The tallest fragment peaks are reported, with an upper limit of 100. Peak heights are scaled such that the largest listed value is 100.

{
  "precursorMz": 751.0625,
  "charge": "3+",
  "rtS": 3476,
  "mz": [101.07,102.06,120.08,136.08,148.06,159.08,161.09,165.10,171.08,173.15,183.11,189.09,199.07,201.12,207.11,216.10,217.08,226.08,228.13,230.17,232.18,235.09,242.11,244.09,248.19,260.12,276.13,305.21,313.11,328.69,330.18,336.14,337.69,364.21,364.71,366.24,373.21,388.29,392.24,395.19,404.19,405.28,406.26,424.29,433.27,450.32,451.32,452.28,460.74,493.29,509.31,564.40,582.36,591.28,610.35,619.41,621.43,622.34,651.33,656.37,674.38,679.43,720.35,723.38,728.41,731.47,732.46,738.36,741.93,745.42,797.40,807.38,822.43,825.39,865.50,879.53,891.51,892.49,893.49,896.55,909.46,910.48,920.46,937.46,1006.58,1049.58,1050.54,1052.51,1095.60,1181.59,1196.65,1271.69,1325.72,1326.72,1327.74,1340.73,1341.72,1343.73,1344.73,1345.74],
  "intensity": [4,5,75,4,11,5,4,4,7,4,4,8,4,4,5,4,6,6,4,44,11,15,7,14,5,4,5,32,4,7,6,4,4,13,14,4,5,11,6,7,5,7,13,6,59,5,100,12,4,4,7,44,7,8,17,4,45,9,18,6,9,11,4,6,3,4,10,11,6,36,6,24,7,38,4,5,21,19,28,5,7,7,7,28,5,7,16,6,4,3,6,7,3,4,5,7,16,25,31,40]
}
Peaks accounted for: 451.32 is y1+, 564.40 is y2+, 621.43 is y3+, 896.55 is y5+, 392.24 is b1+, 651.33 is b4+, 738.36 is b5+, 825.39 is b6+, 1052.51 is b8+, 731.47 is y4-H2O+, 732.46 is y4-NH3+, 879.53 is y5-NH3+, 720.35 is b5-H2O+, 807.38 is b6-H2O+, 920.46 is b7-H2O+, 797.40 is a6+, 101.07 is Q immonium, 102.06 is E immonium, 120.08 is F immonium, 305.21 is cleaved tag
Shortlist:
1. [TMTpro]-SSGDSSINESSFQGLK[TMTpro]	firm, 99%
Modified residues: a TMTpro tag on the N-terminus and a TMTpro tag on K16
Theoretical neutral mass: 2250.1625 Da
Mass error: +1.4 ppm
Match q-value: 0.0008
Neutral mass: 2250.166 Da

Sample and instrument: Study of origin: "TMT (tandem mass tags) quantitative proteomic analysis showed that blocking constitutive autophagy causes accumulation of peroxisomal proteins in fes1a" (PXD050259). The sample comes from Arabidopsis thaliana. The proteins were cleaved with trypsin. MS2 spectra: HCD, acquired on Q Exactive HF.